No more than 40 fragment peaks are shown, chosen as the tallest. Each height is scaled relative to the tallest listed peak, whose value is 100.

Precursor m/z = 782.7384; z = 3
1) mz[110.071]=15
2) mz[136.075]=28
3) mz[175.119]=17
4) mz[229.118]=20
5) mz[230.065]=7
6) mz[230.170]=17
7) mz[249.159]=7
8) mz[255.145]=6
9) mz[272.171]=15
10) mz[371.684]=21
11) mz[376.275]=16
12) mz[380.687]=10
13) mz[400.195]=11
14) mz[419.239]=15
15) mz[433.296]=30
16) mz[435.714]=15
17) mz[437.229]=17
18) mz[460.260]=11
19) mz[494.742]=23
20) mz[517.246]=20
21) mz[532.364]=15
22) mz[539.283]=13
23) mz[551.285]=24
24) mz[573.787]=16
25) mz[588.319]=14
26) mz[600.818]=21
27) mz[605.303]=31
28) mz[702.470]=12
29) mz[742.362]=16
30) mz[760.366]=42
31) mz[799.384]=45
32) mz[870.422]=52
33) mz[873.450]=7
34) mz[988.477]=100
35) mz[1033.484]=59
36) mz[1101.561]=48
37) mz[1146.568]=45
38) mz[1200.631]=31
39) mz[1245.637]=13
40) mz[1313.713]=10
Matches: {"(tmt)-TEQGDLDLVLYAGHGEFPR": "confident, 99%"}
Modifications: a TMT 6/10/11-plex tag on the N-terminus | Molecular formula: C102[13C]4H161N26[15N]O33 | Calculated mass: 2345.1855 Da | Error: +3.4 ppm | Bonds covered: 15 of 18 | Stretches of unproven order: T1-E2, G4-D5, G15-E16
Identified fragments:
y1+ +R 175.119
y2+ +P 272.171
y3+ +F 419.239
y5+ +GE 605.303
y6+ +H 742.362
y6++ 371.684
y7+ +G 799.384
y7++ 400.195
y8+ +A 870.422
y8++ 435.714
y9+ +Y 1033.484
y9++ 517.246
y10+ +L 1146.568
y10++ 573.787
y11+ +V 1245.637
b2+ +(tmt)-TE 460.260
b3+ +Q 588.319
b5+ +GD 760.366
b6+ +L 873.450
b7+ +D 988.477
b8+ +L 1101.561
b9+ +V 1200.631
b10+ +L 1313.713
y2-NH3+ 255.145
internal DL 229.118
Imm-H 110.071
Imm-Y 136.075
tag ion 230.170

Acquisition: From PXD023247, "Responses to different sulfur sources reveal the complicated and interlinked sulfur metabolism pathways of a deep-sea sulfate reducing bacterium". The sample derives from Oceanidesulfovibrio marinus. Conditions of this sample: run type: fraction series; strain: CS1; material: cells. Proteolytic enzyme: trypsin. Spectra from Q Exactive Plus, fragmentation method HCD.